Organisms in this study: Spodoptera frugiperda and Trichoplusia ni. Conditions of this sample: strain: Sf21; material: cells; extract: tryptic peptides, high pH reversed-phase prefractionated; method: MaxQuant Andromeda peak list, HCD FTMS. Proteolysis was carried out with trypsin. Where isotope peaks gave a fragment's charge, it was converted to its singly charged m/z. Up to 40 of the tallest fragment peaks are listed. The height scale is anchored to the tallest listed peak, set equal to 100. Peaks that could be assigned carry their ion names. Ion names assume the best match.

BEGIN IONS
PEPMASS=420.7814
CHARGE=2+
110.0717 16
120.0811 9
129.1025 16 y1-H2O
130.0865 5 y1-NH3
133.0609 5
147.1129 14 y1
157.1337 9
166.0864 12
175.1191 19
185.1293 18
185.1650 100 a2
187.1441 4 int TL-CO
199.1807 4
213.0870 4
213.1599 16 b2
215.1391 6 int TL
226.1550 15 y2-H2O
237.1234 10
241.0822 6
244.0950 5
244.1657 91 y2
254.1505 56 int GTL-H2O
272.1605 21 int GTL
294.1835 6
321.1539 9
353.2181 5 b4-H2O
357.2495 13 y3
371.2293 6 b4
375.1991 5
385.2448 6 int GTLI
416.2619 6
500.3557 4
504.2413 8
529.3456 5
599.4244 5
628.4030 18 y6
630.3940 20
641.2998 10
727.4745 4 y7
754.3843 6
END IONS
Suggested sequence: LVGTLIPK
Confidence in the match: 50%
Not ruled out: IVGTLIPK (50%)
The sequence fits with Ile and with Leu.
Observed mass: 839.548 Da